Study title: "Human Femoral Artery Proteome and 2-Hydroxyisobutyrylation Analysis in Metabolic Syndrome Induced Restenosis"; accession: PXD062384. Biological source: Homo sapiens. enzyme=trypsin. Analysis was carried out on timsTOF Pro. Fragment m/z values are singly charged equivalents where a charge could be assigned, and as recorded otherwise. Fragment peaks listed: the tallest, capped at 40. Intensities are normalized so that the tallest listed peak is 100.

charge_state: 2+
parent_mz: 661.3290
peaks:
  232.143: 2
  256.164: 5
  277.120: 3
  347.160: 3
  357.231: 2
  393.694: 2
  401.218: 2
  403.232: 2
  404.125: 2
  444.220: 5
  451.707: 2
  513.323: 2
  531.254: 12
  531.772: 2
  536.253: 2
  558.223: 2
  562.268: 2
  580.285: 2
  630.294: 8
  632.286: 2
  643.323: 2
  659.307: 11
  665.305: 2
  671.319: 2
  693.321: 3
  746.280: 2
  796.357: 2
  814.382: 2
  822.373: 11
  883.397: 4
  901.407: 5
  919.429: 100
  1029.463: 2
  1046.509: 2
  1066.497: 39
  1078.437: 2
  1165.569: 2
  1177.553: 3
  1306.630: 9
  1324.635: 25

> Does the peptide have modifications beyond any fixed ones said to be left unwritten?
Yes, list deamidation on N10.

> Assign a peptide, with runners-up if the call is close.
GVVFPYQSPN(deam)GR - 0.98

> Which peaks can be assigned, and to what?
232.143 = y2, 347.160 = y3, 444.220 = y4, 531.254 = y5, 659.307 = y6, 822.373 = y7, 919.429 = y8, 1066.497 = y9, 1165.569 = y10, 256.164 = b3, 403.232 = b4, 901.407 = y8-H2O, 451.707 = y8-NH3 2+, 536.253 = internal FPYQ

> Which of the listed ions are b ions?
b3 and b4.

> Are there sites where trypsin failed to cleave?
The peptide contains none.